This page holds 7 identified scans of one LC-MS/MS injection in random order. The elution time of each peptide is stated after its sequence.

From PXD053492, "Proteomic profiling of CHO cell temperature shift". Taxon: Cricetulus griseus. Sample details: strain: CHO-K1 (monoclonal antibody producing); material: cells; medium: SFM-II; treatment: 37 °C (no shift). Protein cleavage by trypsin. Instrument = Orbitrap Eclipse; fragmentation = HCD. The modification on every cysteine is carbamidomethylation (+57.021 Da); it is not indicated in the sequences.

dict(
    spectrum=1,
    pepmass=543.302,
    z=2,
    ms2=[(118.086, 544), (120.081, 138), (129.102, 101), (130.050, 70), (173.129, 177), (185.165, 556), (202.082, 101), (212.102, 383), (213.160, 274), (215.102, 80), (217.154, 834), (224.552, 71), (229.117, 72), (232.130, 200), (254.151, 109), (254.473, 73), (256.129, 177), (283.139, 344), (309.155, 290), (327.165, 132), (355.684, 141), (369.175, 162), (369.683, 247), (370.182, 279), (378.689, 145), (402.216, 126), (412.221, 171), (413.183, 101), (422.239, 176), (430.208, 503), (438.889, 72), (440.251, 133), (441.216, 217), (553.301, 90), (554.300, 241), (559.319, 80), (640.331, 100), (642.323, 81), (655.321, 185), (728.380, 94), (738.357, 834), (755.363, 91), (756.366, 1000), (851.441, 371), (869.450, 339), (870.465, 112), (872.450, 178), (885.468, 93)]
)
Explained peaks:
118.086,y1
217.154,y2
212.102,b2
283.139,b3
430.208,b4
655.321,b7
756.366,b8
869.450,b9
413.183,b4-NH3
738.357,b8-H2O
851.441,b9-H2O
402.216,a4
185.165,internal-IV-CO
213.160,internal-IV
327.165,internal-PAGT
440.251,internal-PAGTI
120.081,F immonium
Possible sequences:
- NPAFPAGTIVV (firm, 99%)
RT: 105.5 min

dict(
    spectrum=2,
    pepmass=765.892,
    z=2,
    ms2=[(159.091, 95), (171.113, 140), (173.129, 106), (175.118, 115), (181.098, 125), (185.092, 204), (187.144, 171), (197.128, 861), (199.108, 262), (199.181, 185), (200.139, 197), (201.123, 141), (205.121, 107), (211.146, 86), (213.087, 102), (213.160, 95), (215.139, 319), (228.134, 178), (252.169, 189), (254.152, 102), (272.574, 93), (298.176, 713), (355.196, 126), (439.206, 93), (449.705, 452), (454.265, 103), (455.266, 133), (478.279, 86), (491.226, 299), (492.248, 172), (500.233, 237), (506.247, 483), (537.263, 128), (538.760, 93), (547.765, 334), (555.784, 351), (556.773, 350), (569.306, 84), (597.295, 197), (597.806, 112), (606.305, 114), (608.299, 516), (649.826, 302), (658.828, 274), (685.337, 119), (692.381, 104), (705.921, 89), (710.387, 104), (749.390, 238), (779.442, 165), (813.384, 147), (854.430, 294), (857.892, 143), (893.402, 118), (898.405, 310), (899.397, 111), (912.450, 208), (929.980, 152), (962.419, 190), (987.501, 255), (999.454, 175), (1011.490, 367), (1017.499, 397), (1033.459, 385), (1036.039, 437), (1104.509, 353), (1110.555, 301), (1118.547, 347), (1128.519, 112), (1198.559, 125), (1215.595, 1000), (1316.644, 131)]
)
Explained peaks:
205.121,y2
455.266,y4
569.306,y5
854.430,y8
1017.499,y9
1118.547,y10
1215.595,y11
608.299,y11^2+
1316.644,y12
658.828,y12^2+
215.139,b2
1198.559,y11-NH3
649.826,y12-H2O^2+
197.128,b2-H2O
298.176,b3-H2O
187.144,a2
478.279,internal-LNHL
Possible sequences:
- LTTPTYGDLNHLVS (firm, 99%)
RT: 89.7 min

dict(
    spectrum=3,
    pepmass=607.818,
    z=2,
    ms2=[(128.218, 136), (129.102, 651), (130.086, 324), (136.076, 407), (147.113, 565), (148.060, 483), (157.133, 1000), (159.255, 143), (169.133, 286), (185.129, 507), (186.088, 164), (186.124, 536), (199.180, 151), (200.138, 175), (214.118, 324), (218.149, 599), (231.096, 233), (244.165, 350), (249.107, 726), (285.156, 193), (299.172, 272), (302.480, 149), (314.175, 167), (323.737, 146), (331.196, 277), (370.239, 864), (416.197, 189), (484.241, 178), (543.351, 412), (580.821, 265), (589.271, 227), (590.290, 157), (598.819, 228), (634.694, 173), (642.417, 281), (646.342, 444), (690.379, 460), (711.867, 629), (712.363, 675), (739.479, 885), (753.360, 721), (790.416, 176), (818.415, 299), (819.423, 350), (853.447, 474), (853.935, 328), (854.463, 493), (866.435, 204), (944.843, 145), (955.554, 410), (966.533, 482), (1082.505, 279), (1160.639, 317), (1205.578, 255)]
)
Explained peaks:
148.060,y1
249.107,y2
866.435,y7
186.124,b2
690.379,b6
853.447,b7
966.533,b8
231.096,y2-H2O
598.819,parent-H2O^2+
136.076,Y immonium
Possible sequences:
- KGYEVIYLTE (firm, 99%)
RT: 80.0 min

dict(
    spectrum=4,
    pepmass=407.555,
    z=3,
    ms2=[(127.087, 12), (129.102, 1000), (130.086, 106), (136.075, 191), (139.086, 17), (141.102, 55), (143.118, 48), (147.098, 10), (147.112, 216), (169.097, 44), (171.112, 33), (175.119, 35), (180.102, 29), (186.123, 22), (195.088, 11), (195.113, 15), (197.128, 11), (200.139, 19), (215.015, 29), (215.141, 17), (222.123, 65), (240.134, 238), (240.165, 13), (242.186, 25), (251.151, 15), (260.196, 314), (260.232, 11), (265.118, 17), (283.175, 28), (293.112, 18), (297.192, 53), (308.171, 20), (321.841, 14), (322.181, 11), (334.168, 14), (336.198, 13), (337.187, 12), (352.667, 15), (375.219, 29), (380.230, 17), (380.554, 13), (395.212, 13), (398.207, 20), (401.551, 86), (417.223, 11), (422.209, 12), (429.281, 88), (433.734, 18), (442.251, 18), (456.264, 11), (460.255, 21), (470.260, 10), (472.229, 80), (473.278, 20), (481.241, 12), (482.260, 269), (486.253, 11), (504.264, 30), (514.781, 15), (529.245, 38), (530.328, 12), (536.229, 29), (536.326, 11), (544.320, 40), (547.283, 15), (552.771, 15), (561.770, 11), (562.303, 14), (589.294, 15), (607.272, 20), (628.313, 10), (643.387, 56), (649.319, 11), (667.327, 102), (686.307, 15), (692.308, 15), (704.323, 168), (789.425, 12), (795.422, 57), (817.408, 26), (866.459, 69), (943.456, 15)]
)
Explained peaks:
147.112,y1
260.196,y2
375.219,y3
504.264,y4
667.327,y5
334.168,y5^2+
795.422,y6
866.459,y7
433.734,y7^2+
482.260,y8^2+
321.841,y8^3+
129.102,y1-H2O
130.086,y1-NH3
242.186,y2-H2O
486.253,y4-H2O
649.319,y5-H2O
240.134,b2-H2O
337.187,b3-H2O
169.097,b3-H2O^2+
943.456,b8-H2O
472.229,b8-H2O^2+
401.551,parent-H2O^3+
200.139,internal-AK
265.118,internal-YE-CO
293.112,internal-YE
297.192,internal-KPA
460.255,internal-PAKY
589.294,internal-PAKYE
704.323,internal-PAKYED
136.075,Y immonium
Possible sequences:
- EKPAKYEDIK (firm, 99%)
RT: 29.1 min

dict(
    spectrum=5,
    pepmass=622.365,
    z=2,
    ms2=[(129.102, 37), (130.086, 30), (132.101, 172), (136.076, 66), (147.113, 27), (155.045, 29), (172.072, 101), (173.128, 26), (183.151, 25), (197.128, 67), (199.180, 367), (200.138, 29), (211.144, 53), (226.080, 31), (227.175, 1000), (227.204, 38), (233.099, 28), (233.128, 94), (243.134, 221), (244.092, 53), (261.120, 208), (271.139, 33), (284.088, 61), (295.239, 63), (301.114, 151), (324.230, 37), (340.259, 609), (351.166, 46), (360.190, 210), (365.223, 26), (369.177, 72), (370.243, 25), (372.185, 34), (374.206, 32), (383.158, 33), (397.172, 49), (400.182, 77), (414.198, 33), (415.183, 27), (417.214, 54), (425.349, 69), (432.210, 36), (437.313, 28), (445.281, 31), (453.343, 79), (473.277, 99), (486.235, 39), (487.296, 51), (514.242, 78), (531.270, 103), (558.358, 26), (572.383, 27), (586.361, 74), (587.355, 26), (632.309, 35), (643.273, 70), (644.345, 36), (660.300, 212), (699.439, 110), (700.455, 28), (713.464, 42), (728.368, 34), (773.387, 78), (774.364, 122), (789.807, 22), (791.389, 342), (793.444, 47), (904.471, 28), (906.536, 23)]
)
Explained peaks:
132.101,y1
432.210,y4
531.270,y5
791.389,y7
904.471,y8
227.175,b2
340.259,b3
453.343,b4
713.464,b6
243.134,y2-H2O
414.198,y4-H2O
415.183,y4-NH3
514.242,y5-NH3
773.387,y7-H2O
774.364,y7-NH3
199.180,a2
425.349,a4
172.072,internal-GN
211.144,internal-LP
226.080,internal-NE-H2O
244.092,internal-NE
271.139,internal-VGN
301.114,internal-GNE
324.230,internal-LLP
360.190,internal-PYV
374.206,internal-LPY
400.182,internal-VGNE
417.214,internal-PYVG
437.313,internal-LLLP
473.277,internal-LPYV
660.300,internal-PYVGNE
136.076,Y immonium
Possible sequences:
- ILLLPYVGNEL (firm, 99%)
RT: 136.2 min

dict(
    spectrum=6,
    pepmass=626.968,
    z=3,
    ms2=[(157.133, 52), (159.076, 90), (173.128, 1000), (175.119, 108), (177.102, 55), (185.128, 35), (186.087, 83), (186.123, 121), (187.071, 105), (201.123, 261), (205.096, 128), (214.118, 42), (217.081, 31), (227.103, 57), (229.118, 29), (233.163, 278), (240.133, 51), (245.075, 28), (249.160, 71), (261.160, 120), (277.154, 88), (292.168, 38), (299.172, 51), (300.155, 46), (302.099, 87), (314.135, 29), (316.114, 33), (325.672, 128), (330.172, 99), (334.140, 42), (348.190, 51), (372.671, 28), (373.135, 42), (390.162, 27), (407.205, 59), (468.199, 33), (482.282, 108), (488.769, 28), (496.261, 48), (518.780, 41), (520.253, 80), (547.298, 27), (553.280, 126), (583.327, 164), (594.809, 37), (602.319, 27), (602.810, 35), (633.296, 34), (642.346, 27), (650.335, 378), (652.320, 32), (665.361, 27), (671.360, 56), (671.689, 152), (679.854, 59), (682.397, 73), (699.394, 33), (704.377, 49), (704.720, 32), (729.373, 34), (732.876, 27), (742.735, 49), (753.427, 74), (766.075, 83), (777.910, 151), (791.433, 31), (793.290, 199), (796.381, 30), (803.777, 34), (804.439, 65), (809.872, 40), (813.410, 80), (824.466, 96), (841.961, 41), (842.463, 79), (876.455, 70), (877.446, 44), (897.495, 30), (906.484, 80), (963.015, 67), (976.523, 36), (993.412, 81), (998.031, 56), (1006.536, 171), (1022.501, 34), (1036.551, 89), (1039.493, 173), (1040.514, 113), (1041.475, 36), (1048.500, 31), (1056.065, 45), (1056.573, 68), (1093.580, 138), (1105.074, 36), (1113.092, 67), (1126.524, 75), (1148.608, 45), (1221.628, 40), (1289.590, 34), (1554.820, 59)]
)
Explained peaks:
175.119,y1
496.261,y4
553.280,y5
650.335,y6
325.672,y6^2+
813.410,y7
407.205,y7^2+
1039.493,y9
520.253,y9^2+
1126.524,y10
1289.590,y11
809.872,y14^2+
261.160,b2
796.381,y7-NH3
1048.500,b9-H2O
233.163,a2
314.135,internal-SPE
Possible sequences:
- FLTDLYSPEYPGPSHR (firm, 99%)
RT: 82.3 min

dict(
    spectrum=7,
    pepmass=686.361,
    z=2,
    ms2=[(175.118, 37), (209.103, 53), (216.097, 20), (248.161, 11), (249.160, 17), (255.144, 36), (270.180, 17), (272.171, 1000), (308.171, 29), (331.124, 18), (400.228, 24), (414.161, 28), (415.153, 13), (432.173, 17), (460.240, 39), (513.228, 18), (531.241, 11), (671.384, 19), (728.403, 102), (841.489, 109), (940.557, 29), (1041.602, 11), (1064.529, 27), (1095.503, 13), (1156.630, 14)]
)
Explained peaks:
175.118,y1
400.228,y3
671.384,y6
728.403,y7
841.489,y8
940.557,y9
1041.602,y10
1156.630,y11
216.097,b2
331.124,b3
432.173,b4
531.241,b5
414.161,b4-H2O
513.228,b5-H2O
270.180,internal-VIG
Possible sequences:
- TNDTVIGGTLPQR (firm, 98%)
RT: 58.8 min